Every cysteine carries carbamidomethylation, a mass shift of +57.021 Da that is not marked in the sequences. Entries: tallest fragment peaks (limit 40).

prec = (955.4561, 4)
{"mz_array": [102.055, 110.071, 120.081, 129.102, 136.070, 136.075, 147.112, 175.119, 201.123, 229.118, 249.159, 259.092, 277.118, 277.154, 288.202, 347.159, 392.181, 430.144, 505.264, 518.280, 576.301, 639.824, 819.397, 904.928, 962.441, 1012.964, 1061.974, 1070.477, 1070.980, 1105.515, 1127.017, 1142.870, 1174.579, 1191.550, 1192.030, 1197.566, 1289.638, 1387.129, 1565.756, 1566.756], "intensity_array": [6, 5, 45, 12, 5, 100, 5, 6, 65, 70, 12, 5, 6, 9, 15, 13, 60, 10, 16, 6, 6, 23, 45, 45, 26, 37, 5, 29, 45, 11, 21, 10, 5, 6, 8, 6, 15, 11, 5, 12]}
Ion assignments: 102.055 -> imm(E), 110.071 -> imm(H), 120.081 -> imm(F), 136.075 -> imm(Y), 175.119 -> y1, 201.123 -> a2, 229.118 -> b2, 249.159 -> int LY-CO, 259.092 -> int EE, 277.118 -> int FE, 277.154 -> int LY, 288.202 -> y2, 392.181 -> b3, 505.264 -> b4, 518.280 -> y8^2, 576.301 -> b5, 639.824 -> y10^2, 819.397 -> y13^2, 904.928 -> y15^2, 962.441 -> y16^2, 1012.964 -> y17^2, 1061.974 -> y18-NH3^2, 1070.477 -> y18^2, 1070.980 -> y18^2+i, 1127.017 -> y19^2, 1142.870 -> y30^3, 1191.550 -> y20^2, 1289.638 -> b12, 1565.756 -> b14, 1566.756 -> b14+i
Putative IDs: {"DLYLASVFHATAFELDTDGNPFDQDIYGREELR selected as M+1": "90%"}
Chemical formula: C171H249N43O57 | Monoisotopic mass: 3816.7907 Da | Protein: Serpin H1 (SERPINH1, P50454) | Protein positions: 345-377 | Residues the ladder does not order: D1-L2, S6-A12, G19-N20, P21-D23, Q24-D25, I26-E31

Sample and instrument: The sample was sourced from Homo sapiens. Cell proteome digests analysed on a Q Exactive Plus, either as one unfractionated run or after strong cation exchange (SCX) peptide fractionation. Experimental condition: method: strong cation exchange fractionation; extract: strong cation exchange peptide fraction; fraction: SCX fraction 2. The protein sample was treated with trypsin for digestion. The fragments were produced by HCD.